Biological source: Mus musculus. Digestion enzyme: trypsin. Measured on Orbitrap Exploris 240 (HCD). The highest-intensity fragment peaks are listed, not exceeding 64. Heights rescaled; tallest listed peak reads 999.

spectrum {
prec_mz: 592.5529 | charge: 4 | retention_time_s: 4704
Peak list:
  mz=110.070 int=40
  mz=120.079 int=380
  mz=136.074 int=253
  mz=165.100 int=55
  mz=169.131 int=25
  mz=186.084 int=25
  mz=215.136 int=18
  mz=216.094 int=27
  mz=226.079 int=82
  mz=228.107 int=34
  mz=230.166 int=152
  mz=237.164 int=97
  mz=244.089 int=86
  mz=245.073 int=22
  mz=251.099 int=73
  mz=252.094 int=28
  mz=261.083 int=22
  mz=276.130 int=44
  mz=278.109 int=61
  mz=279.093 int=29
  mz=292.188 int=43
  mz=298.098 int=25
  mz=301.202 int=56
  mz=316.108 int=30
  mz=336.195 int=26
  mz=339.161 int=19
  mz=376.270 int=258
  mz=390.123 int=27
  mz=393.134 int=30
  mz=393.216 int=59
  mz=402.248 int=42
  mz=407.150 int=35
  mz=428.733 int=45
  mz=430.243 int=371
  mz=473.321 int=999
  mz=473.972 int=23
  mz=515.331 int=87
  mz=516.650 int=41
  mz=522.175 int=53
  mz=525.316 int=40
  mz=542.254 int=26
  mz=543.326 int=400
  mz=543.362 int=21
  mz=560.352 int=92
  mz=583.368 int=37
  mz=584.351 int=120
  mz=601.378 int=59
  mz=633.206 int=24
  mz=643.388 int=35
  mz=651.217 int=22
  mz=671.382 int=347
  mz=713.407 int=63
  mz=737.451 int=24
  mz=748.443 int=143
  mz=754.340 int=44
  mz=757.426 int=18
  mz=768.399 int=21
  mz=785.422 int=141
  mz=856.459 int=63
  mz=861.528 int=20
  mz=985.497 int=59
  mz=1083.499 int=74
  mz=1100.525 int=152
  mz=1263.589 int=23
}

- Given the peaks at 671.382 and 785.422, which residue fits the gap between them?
  The match is asparagine (N): gap 114.040, residue mass 114.043.

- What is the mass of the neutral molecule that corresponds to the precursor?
  The neutral mass is 2366.182 Da, from (m/z − 1.00728) × 4.

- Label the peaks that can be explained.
  120.079 [imm. F], 136.074 [imm. Y], 186.084 [internal NA], 216.094 [internal NE-CO], 226.079 [internal NE-H2O], 230.166 [intact tag], 237.164 [y(2)++], 244.089 [internal NE], 245.073 [internal ED], 251.099 [internal DY-CO], 276.130 [internal FQ], 278.109 [internal YN], 279.093 [internal DY], 298.098 [internal AED-H2O], 301.202 [b(1)], 316.108 [internal AED], 376.270 [y(1)], 393.134 [internal DYN], 402.248 [a(2)], 407.150 [internal YNE], 430.243 [b(2)], 473.321 [y(2)], 515.331 [a(3)], 522.175 [internal EDYN], 525.316 [b(3)-H2O], 543.326 [b(3)], 583.368 [y(3)-H2O], 584.351 [y(3)-NH3], 601.378 [y(3)], 643.388 [a(4)], 671.382 [b(4)], 748.443 [y(4)], 757.426 [a(5)], 768.399 [b(5)-NH3], 785.422 [b(5)], 856.459 [b(6)], 861.528 [y(5)], 985.497 [b(7)], 1083.499 [b(8)-NH3], 1100.525 [b(8)], 1263.589 [b(9)]

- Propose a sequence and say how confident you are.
  #1 (tmt)-AEIQNAEDYNEIFQPK(tmt) (prob. 99%)

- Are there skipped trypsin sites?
  The peptide contains none.